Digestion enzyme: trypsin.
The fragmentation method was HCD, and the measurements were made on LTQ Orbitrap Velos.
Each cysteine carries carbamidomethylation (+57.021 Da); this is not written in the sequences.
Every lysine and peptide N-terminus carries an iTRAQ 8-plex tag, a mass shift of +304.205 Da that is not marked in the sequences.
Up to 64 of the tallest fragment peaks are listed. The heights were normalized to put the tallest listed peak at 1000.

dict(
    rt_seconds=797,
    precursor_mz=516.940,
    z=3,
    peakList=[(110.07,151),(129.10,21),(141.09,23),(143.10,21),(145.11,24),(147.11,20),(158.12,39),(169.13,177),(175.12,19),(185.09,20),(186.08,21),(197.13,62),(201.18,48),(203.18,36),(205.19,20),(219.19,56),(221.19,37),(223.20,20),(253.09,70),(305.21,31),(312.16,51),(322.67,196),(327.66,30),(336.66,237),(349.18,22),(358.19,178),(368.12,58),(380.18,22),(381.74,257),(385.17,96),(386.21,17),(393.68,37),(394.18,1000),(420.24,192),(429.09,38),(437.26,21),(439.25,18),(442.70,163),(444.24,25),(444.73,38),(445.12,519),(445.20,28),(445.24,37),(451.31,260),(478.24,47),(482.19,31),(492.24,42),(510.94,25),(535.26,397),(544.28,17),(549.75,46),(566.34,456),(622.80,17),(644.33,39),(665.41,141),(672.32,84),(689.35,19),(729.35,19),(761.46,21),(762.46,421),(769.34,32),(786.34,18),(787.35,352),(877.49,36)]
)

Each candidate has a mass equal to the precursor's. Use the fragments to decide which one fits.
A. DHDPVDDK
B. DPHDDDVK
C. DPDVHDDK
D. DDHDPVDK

Option D, DDHDPVDK.

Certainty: 99%
Interpreted peaks: 110.07 = imm(H); 169.13 = internal PV-CO; 197.13 = internal PV; 253.09 = internal DH; 305.21 = intact tag; 312.16 = internal DPV; 327.66 = b3-H2O++; 336.66 = b3++; 368.12 = internal DHD; 381.74 = y4++; 385.17 = b4-H2O++; 394.18 = b4++; 420.24 = b1; 439.25 = y5++; 442.70 = b5++; 451.31 = y1; 492.24 = b6++; 510.94 = parent-H2O+++; 535.26 = b2; 549.75 = b7++; 566.34 = y2; 644.33 = a3; 665.41 = y3; 672.32 = b3; 762.46 = y4; 769.34 = b4-H2O; 787.35 = b4; 877.49 = y5